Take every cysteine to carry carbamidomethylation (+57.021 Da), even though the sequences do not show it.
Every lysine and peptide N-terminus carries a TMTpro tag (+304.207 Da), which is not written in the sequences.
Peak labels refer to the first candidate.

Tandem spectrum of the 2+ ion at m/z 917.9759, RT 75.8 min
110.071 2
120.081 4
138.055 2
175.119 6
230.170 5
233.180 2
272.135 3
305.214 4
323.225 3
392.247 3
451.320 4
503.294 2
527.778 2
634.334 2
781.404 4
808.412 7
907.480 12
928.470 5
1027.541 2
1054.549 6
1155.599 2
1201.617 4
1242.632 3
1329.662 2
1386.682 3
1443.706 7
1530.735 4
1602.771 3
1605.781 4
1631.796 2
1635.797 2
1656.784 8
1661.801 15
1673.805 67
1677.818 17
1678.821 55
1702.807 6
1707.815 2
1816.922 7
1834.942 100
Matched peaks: {"y1 +R": 175.119, "y4 +TLN": 503.294, "y5 +M": 634.334, "y6 +F": 781.404, "y7 +F": 928.470, "y8 +V": 1027.541, "y9 +Q": 1155.599, "y10 +S": 1242.632, "y11 +S": 1329.662, "y12 +G": 1386.682, "y13 +G": 1443.706, "b1 +S": 392.247, "b6": 808.412, "b7 +V": 907.480, "b8 +F": 1054.549, "b9 +F": 1201.617, "y2-NH3": 272.135, "prec": 1834.942, "Imm-F": 120.081, "intact tag": 305.214}
Candidate peptides: {"SGGSSQVFFMTLNR": "99%"}
Modifications: only the fixed ones | Calculated monoisotopic mass: 1833.9368 Da | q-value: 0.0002 | Protein: non-specific serine/threonine protein kinase (Tnik, A0A0G2K490) | Species: Rattus norvegicus | Measured neutral mass: 1833.937 Da | Residues the ladder does not order: T11-N13

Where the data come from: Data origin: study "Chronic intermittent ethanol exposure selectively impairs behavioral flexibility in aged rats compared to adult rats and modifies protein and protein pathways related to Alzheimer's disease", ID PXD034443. Source organism: Rattus norvegicus. The enzyme used for digestion was trypsin. The mass spectrometer was Q Exactive HF.